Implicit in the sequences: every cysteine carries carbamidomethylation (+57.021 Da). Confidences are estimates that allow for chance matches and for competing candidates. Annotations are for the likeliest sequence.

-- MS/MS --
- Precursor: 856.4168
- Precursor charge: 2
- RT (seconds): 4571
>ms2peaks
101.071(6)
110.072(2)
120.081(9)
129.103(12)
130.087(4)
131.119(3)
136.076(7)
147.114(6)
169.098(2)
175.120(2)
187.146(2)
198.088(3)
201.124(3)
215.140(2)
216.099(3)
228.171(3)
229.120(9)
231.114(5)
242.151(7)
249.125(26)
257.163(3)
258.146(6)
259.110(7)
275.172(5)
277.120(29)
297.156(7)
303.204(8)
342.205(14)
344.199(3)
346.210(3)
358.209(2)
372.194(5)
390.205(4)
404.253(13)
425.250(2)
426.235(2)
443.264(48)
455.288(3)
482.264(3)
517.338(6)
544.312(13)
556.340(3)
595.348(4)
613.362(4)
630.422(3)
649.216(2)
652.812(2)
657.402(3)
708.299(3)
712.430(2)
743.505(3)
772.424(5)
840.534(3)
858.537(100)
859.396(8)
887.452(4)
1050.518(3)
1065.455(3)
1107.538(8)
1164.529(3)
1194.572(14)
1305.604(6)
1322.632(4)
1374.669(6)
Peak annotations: 147.114 [y1 +K] | 275.172 [y2 +Q] | 346.210 [y3 +A] | 443.264 [y4 +P] | 544.312 [y5 +T] | 657.402 [y6 +I] | 772.424 [y7 +D] | 887.452 [y8 +D] | 1050.518 [y9 +Y] | 1107.538 [y10 +G] | 1194.572 [y11 +S] | 1322.632 [y12 +Q] | 277.120 [b2 +EF] | 390.205 [b3 +I] | 129.103 [y1-H2O] | 130.087 [y1-NH3] | 257.163 [y2-H2O] | 258.146 [y2-NH3] | 426.235 [y4-NH3] | 1305.604 [y12-NH3] | 652.812 [y12-H2O++] | 259.110 [b2-H2O] | 372.194 [b3-H2O] | 249.125 [a2] | 169.098 [int PA] | 187.146 [int IT-CO] | 198.088 [int QS-H2O] | 201.124 [int DI-CO] | 215.140 [int IT] | 216.099 [int QS] | 229.120 [int DI] | 242.151 [int IQ] | 297.156 [int PAQ] | 101.071 [imm Q] | 120.081 [imm F] | 136.076 [imm Y]
Ranked matches:
1) EFIQSGYDDITPAQK, 0.99
Molecular formula: C76H114N18O27 | Calculated monoisotopic mass: 1710.8101 Da | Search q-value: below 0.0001 | From protein: ER oxidoreductin (ERO1, A0A1D8PER8) | Taxon: Candida albicans

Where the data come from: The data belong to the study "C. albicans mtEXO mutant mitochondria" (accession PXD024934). The sample material stems from Candida albicans. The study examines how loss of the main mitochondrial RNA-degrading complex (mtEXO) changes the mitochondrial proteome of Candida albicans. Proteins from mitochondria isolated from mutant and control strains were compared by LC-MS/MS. Conditions of this sample: material: isolated mitochondria; extract: FASP trypsin digest. Cleaved with trypsin. How were the spectra acquired? On LTQ Orbitrap Elite, using HCD.